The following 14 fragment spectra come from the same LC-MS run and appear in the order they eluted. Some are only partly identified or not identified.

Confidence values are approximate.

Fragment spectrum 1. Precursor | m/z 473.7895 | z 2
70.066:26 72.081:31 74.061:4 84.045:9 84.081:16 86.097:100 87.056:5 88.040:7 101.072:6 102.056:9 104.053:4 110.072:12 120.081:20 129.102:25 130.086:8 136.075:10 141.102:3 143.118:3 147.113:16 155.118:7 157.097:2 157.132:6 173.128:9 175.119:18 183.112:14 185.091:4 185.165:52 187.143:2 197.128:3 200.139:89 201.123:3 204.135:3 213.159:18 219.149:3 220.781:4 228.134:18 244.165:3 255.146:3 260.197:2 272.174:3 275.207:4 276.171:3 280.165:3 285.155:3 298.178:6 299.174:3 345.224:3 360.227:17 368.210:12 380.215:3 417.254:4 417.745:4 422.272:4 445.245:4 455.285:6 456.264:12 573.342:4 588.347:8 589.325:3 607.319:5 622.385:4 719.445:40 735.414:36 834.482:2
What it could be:
  NLPSLFKK [0.99]
Modified residues: none; Share of listed intensity explained: 58%; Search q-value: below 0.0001; Protein's organism: Homo sapiens
Interpreted peaks: 70.066 immonium P | 84.081 immonium K-NH3 | 86.097 immonium L/I | 87.056 a1+ | 120.081 immonium F | 129.102 y1-H2O+ | 130.086 y1-NH3+ | 147.113 y1+ | 157.097 internal PS-CO | 173.128 internal SL-CO | 183.112 internal SL-H2O | 185.091 internal PS | 200.139 a2+ | 201.123 internal SL | 228.134 b2+ | 275.207 y2+ | 276.171 internal FK | 280.165 internal LPS-H2O | 298.178 internal LPS | 360.227 y6++ | 422.272 y3+ | 445.245 internal PSLF | 573.342 internal PSLFK | 622.385 y5+ | 719.445 y6+

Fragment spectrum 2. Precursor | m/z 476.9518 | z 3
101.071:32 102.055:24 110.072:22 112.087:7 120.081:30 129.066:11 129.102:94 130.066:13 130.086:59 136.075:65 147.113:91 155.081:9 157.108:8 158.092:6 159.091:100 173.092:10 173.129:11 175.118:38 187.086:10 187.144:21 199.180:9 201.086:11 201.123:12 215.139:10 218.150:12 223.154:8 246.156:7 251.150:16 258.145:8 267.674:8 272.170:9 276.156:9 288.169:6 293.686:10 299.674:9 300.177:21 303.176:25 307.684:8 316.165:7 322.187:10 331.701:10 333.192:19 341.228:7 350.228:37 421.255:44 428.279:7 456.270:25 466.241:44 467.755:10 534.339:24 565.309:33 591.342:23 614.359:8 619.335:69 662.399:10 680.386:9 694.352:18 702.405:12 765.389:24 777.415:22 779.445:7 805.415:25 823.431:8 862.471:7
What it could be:
  SRKELIEELIAK [0.90]
Modified residues: none; Share of listed intensity explained: 26%; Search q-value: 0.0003; Protein's organism: Homo sapiens
Interpreted peaks: 102.055 immonium E | 112.087 immonium R-NH3 | 129.102 y1-H2O+ | 130.086 y1-NH3+ | 147.113 y1+ | 201.123 y2-NH3+ | 218.150 y2+ | 307.684 b5++ | 456.270 y8-NH3++ | 614.359 b5+ | 662.399 y11-H2O++ | 702.405 y6+

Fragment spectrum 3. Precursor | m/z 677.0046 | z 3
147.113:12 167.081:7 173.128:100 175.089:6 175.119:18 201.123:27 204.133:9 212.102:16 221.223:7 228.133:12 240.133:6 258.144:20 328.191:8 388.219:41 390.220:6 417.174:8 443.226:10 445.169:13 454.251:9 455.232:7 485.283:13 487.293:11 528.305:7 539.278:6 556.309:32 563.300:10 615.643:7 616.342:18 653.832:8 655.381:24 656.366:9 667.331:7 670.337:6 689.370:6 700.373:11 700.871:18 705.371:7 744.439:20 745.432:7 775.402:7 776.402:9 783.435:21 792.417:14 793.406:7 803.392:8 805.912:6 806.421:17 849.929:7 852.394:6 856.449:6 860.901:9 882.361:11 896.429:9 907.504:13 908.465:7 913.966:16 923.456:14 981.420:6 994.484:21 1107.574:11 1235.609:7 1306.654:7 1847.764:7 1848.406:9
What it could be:
  GQHDLESDVQQQLFKEK [0.60]
Interpreted peaks: 147.113 y1+ | 258.144 y2-H2O+ | 388.219 y6-NH3++ | 882.361 b8+ | 913.966 y15-NH3++ | 981.420 b9+
Likely also present: KENALVQMADGNQAQLAMSHLNGHK/4 at m/z 677.09, with 443.226 b4+ | 556.309 b5+ | 655.381 b6+ | 783.435 b7+ | 923.456 y8+ | 994.484 y9+ | 1107.574 y10+

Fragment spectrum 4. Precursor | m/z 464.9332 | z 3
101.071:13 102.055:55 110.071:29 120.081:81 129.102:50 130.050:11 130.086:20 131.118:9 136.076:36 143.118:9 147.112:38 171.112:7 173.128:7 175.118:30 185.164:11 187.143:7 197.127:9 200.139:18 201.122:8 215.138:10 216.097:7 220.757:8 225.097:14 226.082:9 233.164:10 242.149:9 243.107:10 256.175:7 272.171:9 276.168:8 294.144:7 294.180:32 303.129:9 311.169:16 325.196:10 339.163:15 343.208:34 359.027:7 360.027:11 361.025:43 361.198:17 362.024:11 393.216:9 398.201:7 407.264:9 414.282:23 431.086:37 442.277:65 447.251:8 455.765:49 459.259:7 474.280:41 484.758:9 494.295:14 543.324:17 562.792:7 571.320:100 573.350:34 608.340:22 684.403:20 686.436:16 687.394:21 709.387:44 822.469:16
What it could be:
  RVSVELTNSLFK [0.99]
Modified residues: none; Share of listed intensity explained: 52%; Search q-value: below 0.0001; Protein's organism: Homo sapiens
Interpreted peaks: 102.055 immonium E | 120.081 b2-NH3++ | 129.102 y1-H2O+ | 130.086 y1-NH3+ | 147.112 y1+ | 256.175 b2+ | 276.168 y2-H2O+ | 294.180 y2+ | 303.129 internal TNS | 325.196 b3-H2O+ | 343.208 b3+ | 407.264 y3+ | 414.282 a4+ | 442.277 b4+ | 459.259 precursor-NH3+++ | 484.758 b9-H2O++ | 494.295 y4+ | 543.324 a5+ | 571.320 b5+ | 608.340 y5+ | 684.403 b6+ | 709.387 y6+ | 822.469 y7+

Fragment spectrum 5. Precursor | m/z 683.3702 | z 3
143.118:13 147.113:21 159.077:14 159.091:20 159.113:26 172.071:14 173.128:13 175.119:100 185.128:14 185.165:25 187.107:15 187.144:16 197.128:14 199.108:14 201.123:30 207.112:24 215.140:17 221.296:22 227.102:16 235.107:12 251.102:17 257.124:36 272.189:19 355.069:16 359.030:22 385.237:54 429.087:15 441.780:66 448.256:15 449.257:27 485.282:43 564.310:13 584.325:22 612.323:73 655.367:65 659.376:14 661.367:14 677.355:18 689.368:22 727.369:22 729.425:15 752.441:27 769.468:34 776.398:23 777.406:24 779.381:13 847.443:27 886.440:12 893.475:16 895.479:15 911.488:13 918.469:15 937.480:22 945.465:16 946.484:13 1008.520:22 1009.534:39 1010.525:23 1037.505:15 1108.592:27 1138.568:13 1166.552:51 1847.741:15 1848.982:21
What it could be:
  LQREAEYFELPELVRR [0.90]
Modified residues: none; Share of listed intensity explained: 26%; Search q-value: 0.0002; Protein's organism: Homo sapiens
Interpreted peaks: 175.119 y1+ | 272.189 y4++ | 385.237 y6++ | 441.780 y7++ | 661.367 y10++ | 727.369 b6+ | 752.441 y6-NH3+ | 769.468 y6+ | 1037.505 b8+ | 1166.552 b9+

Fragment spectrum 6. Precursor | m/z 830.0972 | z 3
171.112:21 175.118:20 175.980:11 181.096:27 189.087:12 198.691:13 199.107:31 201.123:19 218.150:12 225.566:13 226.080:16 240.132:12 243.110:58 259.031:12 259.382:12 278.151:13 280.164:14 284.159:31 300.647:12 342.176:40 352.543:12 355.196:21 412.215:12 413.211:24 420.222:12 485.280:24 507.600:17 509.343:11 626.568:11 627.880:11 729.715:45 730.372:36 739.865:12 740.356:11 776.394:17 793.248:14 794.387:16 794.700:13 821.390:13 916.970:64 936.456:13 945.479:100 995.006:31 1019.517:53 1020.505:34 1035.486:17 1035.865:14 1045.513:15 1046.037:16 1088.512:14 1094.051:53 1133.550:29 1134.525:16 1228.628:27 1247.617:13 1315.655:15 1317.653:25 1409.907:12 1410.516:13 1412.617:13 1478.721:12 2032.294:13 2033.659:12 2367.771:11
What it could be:
  TSLPTVGPSGLYSPSTNRGPIQMK [0.90]
Modified residues: none; Share of listed intensity explained: 31%; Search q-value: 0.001; Protein's organism: Homo sapiens
Interpreted peaks: 189.087 b2+ | 278.151 y2+ | 284.159 b3-H2O+ | 355.196 internal PTVG | 739.865 y13++ | 916.970 y17++ | 936.456 y18-H2O++ | 945.479 y18++ | 995.006 y19++ | 1045.513 y20++ | 1094.051 y21++ | 1228.628 y11+ | 1315.655 y12+ | 1478.721 y13+

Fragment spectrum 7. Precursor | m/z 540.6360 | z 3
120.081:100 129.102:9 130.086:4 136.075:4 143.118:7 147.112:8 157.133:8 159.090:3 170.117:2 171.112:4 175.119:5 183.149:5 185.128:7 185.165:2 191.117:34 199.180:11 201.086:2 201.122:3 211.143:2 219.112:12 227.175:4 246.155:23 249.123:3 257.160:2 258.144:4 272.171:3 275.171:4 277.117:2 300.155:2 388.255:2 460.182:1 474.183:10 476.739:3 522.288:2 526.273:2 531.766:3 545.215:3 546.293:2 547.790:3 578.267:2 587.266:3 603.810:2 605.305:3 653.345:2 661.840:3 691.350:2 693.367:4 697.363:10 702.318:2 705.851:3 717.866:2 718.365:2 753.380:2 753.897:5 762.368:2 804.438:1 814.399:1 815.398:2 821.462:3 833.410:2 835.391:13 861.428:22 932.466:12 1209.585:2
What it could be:
  ILALDCGLKYNQIR [0.90]
Modified residues: none; Share of listed intensity explained: 14%; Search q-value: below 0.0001; Protein's organism: Homo sapiens
Interpreted peaks: 136.075 immonium Y | 175.119 y1+ | 199.180 a2+ | 227.175 b2+ | 547.790 y9++ | 605.305 y10++ | 661.840 y11++ | 693.367 y5+ | 697.363 y12++ | 753.897 y13++ | 804.438 y6-NH3+ | 821.462 y6+

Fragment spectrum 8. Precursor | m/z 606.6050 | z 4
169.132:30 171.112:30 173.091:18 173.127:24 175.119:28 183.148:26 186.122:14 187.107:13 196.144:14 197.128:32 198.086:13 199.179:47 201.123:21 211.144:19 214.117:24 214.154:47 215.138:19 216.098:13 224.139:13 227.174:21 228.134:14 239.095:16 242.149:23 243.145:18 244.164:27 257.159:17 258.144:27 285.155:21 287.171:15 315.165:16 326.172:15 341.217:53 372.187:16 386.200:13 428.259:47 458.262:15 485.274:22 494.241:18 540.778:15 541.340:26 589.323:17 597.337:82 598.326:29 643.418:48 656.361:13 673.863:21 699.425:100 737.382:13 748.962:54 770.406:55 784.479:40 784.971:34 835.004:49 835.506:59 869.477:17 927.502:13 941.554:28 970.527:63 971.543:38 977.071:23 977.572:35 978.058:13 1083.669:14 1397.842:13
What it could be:
  GGVSAVAGGVTAVGSAVVNKVPLTGKK [0.90]
Modified residues: none; Share of listed intensity explained: 39%; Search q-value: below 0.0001; Protein's organism: Homo sapiens
Interpreted peaks: 186.122 a3+ | 198.086 internal GSA-H2O | 214.117 b3+ | 216.098 internal GSA | 228.134 internal VAG | 242.149 internal AVA | 258.144 internal VSA | 285.155 internal VAGG | 287.171 internal TGK | 315.165 internal GVSA | 372.187 b5+ | 643.418 y6+ | 699.425 y14++ | 737.382 b10-H2O+ | 748.962 y15++ | 784.479 y16++ | 835.004 y17++ | 835.506 y17++ M+1 | 927.502 b12+ | 941.554 y20++ | 977.071 y21++ | 977.572 y21++ M+1 | 1083.669 y10+ | 1397.842 y14+

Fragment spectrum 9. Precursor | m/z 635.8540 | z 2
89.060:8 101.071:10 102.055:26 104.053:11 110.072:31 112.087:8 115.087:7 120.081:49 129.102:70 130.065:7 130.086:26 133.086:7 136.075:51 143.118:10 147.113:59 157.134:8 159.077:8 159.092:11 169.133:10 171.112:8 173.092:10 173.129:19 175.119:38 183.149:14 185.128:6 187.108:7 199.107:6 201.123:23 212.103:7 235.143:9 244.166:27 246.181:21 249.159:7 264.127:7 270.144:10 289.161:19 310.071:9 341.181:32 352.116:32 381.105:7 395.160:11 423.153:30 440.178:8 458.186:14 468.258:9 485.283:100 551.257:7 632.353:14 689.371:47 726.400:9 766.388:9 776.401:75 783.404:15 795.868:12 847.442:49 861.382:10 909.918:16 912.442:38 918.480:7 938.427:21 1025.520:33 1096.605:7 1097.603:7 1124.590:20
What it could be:
  (+42.01)-AERAALEELVK [0.90]
Modified residues: acetylation on the N-terminus; Share of listed intensity explained: 25%; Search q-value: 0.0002; Protein's organism: Homo sapiens
Interpreted peaks: 102.055 immonium E | 112.087 immonium R-NH3 | 129.102 y1-H2O+ | 130.086 y1-NH3+ | 147.113 y1+ | 246.181 y2+ | 783.404 b7+ | 912.442 b8+ | 1025.520 b9+ | 1096.605 a10+ | 1097.603 a10+ M+1 | 1124.590 b10+

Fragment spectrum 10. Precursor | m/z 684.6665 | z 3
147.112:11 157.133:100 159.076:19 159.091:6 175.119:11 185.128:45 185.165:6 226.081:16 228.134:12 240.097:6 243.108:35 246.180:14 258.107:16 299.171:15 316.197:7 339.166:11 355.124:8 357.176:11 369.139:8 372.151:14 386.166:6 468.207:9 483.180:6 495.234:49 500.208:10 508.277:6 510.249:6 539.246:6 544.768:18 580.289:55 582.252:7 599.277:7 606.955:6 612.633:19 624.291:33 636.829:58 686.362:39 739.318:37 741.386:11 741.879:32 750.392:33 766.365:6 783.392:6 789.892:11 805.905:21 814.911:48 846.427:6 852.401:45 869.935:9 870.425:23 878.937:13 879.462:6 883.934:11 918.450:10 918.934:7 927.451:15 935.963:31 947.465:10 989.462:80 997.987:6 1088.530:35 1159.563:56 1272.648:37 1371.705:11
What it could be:
  SASDLSEDLFKVHDFDVK [0.90]
Modified residues: none; Share of listed intensity explained: 6%; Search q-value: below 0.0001; Protein's organism: Homo sapiens
Interpreted peaks: 147.112 y1+ | 159.076 b2+ | 246.180 y2+ | 508.277 y4+ | 789.892 y13++ | 846.427 y14++ | 947.465 y16++

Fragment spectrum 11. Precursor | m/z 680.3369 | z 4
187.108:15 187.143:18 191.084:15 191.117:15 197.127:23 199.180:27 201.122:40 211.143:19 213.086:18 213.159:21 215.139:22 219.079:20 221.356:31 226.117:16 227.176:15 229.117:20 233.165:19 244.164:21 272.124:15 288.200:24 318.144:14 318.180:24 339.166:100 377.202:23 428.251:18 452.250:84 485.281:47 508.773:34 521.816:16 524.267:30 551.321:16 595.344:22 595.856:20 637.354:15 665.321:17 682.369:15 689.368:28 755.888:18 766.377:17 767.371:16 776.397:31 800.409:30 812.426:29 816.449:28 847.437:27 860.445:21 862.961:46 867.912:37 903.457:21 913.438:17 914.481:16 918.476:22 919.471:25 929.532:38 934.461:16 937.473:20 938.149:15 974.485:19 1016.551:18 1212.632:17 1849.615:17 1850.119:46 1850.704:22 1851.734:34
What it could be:
  IKETMYFAPSMKDFTQYIFTEK [0.90]
Modified residues: none; Share of listed intensity explained: 13%; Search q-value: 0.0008; Protein's organism: Homo sapiens
Interpreted peaks: 377.202 y3+ | 524.267 y4+ | 637.354 y5+ | 766.377 b6+ | 767.371 y12-NH3++ | 800.409 y6+ | 867.912 y14++ | 903.457 y15++ | 913.438 b7+

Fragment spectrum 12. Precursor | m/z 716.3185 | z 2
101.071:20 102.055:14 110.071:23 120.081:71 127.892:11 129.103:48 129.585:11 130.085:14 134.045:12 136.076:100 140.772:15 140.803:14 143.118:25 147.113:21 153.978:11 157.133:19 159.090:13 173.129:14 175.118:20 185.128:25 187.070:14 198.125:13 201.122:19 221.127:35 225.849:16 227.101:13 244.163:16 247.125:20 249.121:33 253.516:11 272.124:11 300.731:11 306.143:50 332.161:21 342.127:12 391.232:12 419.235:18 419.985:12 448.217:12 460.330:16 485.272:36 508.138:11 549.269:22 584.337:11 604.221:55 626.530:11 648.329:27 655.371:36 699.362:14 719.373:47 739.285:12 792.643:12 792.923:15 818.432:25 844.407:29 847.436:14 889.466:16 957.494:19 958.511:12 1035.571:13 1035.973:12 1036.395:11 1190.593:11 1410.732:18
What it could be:
  TFGIPEDFDYID [0.90]
Modified residues: none; Share of listed intensity explained: 32%; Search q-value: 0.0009; Protein's organism: Homo sapiens
Interpreted peaks: 102.055 immonium E | 120.081 immonium F | 134.045 y1+ | 136.076 immonium Y | 221.127 a2+ | 247.125 y2+ | 249.121 b2+ | 306.143 b3+ | 342.127 internal PED | 391.232 a4+ | 419.235 b4+ | 604.221 internal PEDFD

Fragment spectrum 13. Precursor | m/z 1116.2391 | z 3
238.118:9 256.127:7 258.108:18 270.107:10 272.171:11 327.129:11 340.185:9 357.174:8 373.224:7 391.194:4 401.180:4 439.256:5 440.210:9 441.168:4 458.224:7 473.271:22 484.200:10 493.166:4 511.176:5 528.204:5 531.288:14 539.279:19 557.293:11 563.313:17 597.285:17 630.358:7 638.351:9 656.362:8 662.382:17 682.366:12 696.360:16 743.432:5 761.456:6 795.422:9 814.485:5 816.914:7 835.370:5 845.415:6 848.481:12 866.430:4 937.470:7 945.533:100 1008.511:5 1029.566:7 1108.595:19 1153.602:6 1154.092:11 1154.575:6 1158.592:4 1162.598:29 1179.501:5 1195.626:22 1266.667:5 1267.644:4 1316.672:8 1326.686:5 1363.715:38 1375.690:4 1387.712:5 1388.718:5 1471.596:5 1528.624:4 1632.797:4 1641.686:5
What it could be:
  (+42.01)-AGSPELVVLDPPWDKELAAGTESQALVSATPR [0.99]
Modified residues: acetylation on the N-terminus; Share of listed intensity explained: 32%; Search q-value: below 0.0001; Protein's organism: Homo sapiens
Interpreted peaks: 258.108 b3+ | 272.171 y2+ | 340.185 internal PEL | 357.174 internal SATP | 373.224 y3+ | 439.256 internal PELV | 484.200 b5+ | 531.288 y5+ | 597.285 b6+ | 630.358 y6+ | 696.360 b7+ | 743.432 y7+ | 795.422 b8+ | 814.485 y8+ | 1029.566 y10+ | 1153.602 y22-H2O++ | 1154.092 y22-NH3++ | 1158.592 y11+ | 1162.598 y22++ | 1267.644 y24-H2O++ | 1316.672 y13+ | 1387.712 y14+ | 1388.718 y14+ M+1

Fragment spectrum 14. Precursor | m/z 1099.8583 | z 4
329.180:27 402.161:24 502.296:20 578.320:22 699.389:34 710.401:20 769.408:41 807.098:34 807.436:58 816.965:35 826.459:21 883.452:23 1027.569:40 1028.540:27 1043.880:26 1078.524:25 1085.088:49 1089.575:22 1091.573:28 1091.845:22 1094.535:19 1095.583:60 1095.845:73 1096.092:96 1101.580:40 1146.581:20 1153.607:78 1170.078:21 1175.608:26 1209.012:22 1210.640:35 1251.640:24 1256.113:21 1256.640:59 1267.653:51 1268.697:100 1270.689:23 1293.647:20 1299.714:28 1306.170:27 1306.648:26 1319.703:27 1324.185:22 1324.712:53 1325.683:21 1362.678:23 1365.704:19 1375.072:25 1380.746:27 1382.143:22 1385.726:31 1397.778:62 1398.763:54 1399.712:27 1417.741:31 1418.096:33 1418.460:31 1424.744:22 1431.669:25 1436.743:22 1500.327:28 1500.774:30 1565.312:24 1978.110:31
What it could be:
  LQSLTDDLRLLPALTVLDIHDNQLTSLPSAIRELENLQK [0.90]
Modified residues: none; Share of listed intensity explained: 39%; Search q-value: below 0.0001; Protein's organism: Homo sapiens
Interpreted peaks: 329.180 b3+ | 502.296 y4+ | 578.320 b10++ | 699.389 y12++ | 710.401 b13-NH3++ | 769.408 y20+++ | 807.098 y21+++ | 807.436 y21+++ M+1 | 816.965 b15-H2O++ | 1027.569 y18++ | 1085.088 y19++ | 1095.583 precursor-NH3++++ | 1153.607 y20++ | 1267.653 y22++ | 1268.697 b11+ | 1324.185 y23++ | 1380.746 y12-NH3+ | 1397.778 y12+ | 1500.327 b27++ | 1978.110 b18+

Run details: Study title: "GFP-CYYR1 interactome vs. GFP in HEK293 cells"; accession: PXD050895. In terms of species, the sample is from Homo sapiens. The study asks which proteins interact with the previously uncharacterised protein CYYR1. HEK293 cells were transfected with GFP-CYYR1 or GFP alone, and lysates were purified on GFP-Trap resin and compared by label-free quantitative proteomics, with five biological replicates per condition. Sample details: strain: HEK293; material: cell lysate; extract: GFP-Trap affinity pull-down. Proteolytic enzyme: trypsin. MS2 spectra: HCD, acquired on Q Exactive HF-X.